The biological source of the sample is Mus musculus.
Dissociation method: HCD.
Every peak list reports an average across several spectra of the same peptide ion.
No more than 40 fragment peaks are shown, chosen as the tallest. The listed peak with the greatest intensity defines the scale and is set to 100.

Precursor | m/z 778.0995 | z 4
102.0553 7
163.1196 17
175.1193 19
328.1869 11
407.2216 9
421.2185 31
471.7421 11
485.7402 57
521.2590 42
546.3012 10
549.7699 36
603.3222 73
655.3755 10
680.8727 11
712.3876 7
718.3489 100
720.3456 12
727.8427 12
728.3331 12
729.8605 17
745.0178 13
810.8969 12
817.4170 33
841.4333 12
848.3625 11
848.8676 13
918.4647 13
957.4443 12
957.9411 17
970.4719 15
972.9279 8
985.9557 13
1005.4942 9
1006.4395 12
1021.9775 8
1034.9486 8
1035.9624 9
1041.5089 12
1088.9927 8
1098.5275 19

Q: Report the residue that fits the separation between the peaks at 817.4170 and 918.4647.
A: The gap amounts to 101.0477; the matching residue is threonine (T) at residue mass 101.0477.

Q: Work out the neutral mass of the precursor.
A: It comes to 3108.369 Da, via (m/z − 1.00728) × 4.

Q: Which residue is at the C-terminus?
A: It is arginine (R).

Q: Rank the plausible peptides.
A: (+144.10)-RGPAEGEEAGPAERS(+79.97)PEC(+57.02)STVDGGSQVR (near certain, 98%)

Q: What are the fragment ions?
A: 718.3489 y7, 603.3222 y6, 485.7402 b8++, 521.2590 b9++, 549.7699 b10++, 817.4170 y8, 421.2185 b7++, 175.1193 y1, 1098.5275 b10, 957.9411 y18-H3PO4++ isotope, 970.4719 b8, 985.9557 y19-H3PO4++, 918.4647 y9, 848.8676 y15-H2O++, 1041.5089 b9, 841.4333 b7, 957.4443 y18-H3PO4++, 810.8969 b15-H3PO4++, 1006.4395 y18++, 328.1869 b5++, 546.3012 y5, 1005.4942 y10, 1034.9486 y19++, 972.9279 b17++, 712.3876 b6, 102.0553 imm(E)

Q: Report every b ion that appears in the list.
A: b5, b6, b7, b8, b9, b10 and b17.

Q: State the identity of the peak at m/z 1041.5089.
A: m/z 1041.5089 corresponds to b9, i.e. the first 9 residues (RGPAEGEEA), charge 1+.

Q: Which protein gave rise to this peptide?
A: Protein phosphatase 1 regulatory subunit 12C (Ppp1r12c, Q3UMT1), residues 633 to 660.